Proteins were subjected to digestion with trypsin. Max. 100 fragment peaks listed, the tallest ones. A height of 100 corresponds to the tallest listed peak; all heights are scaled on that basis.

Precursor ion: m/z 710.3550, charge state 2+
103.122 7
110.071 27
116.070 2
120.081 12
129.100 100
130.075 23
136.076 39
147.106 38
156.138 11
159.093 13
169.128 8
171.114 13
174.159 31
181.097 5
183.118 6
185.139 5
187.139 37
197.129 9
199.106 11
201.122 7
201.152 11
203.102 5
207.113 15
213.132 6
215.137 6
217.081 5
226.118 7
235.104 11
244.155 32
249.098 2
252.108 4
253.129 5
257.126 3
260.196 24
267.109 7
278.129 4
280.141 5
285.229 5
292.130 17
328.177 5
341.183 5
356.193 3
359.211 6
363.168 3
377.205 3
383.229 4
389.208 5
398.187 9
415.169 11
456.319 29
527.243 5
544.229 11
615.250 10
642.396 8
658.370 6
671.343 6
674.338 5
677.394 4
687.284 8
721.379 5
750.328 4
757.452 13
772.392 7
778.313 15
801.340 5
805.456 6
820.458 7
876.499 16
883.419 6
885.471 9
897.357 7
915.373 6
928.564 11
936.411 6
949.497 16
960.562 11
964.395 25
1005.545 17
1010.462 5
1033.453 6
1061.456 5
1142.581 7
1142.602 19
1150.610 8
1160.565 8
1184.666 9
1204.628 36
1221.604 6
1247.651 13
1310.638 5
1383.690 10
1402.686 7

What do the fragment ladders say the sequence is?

The neutral mass calculated from the precursor m/z 710.3550 and charge 2+ is 1418.695 Da.

Reading the y ions from the C-terminus, with water plus a proton (19.018) as the start:
y2 260.196: +241.178 = perhaps K + L/I (order unknown)
y4 456.319: +196.123 = perhaps P + V (order unknown)
y5 642.396: +186.077 = W
y6 805.456: +163.060 = Y
y7 876.499: +71.043 = A
y8 1005.545: +129.046 = E
y9 1142.602: +137.057 = H
Gap between the last y ion and the whole peptide (MH+): 277.10 = perhaps N + Y (order unknown)

Beginning at a proton (1.007), read the b ions from the N-terminus:
b 415.169: +414.162 = residues not identified by this step
b 615.250: +200.081 = perhaps A + E, or C + P (order unknown)
b 778.313: +163.063 = Y
b 964.395: +186.082 = W
b 1061.456: +97.061 = P
From the final b ion to the full peptide (MH+, water subtracted): 340.24 = residues not identified by this step

b 1061.456 plus y 260.196 differs from the neutral mass plus two protons by 99.06 = V

Putting the steps together: [gap 277.10]HEAYWPV[gap 241.178]. This is not a full sequence.

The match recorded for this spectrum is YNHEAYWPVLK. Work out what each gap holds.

- YN: calculated 277.106, observed 277.10
- LK: calculated 241.179, observed 241.178
Peptide mass: 1418.698 Da (calculated).

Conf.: 0.99
Annotated peaks:
m/z 110.071: imm(H)
m/z 129.100: y1-H2O
m/z 136.076: imm(Y)
m/z 159.093: imm(W)
m/z 260.196: y2
m/z 415.169: b3
m/z 456.319: y4
m/z 615.250: b5
m/z 642.396: y5
m/z 778.313: b6
m/z 805.456: y6
m/z 876.499: y7
m/z 964.395: b7
m/z 1005.545: y8
m/z 1033.453: a8
m/z 1061.456: b8
m/z 1142.602: y9